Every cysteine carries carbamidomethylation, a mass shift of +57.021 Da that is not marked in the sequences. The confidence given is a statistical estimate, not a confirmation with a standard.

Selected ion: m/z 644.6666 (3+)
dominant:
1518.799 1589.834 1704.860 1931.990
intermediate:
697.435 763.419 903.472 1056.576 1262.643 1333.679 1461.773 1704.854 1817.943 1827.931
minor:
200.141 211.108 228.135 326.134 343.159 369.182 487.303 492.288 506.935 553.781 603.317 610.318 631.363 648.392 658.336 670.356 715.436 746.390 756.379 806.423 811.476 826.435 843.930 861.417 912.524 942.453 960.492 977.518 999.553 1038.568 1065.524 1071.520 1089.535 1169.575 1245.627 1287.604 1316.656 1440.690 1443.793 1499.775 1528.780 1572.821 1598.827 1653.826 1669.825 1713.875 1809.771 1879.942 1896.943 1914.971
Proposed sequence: NLDAGKAGVEVDDRGFIR
Posterior probability: 0.99
Modifications: none
Mass error: -4.2 ppm
Share of listed intensity explained: 71%
Backbone bonds with an ion: 13 of 17
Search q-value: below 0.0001
Organism: Escherichia coli
Assigned peaks: {"a2": 200.141, "b2-NH3": 211.108, "b2": 228.135, "b3-NH3": 326.134, "b3": 343.159, "y4": 492.288, "y9++": 553.781, "y10++": 603.317, "y5-NH3": 631.363, "y5": 648.392, "y12-H2O++": 658.336, "b7": 670.356, "y6-NH3": 746.390, "y6": 763.419, "b9": 826.435, "y16-H2O++": 843.930, "y7-NH3": 861.417, "y8-NH3": 960.492, "y8": 977.518, "y9-NH3": 1089.535, "b12": 1169.575, "y11-NH3": 1245.627, "y11": 1262.643, "y12-NH3": 1316.656, "y12": 1333.679, "b14": 1440.690, "y13": 1461.773, "y14": 1518.799, "y15": 1589.834, "y16": 1704.860, "y17": 1817.943, "prec": 1931.990}

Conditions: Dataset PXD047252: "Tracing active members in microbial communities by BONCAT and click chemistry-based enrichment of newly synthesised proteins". The study's record names Saccharomyces cerevisiae and Escherichia coli str. K-12 substr. W3110. Conditions of this sample: extract: newly synthesised protein eluate (amino acid-blocked streptavidin beads). Protease for the digest: trypsin. Data acquired on Bruker Daltonics timsTOF series.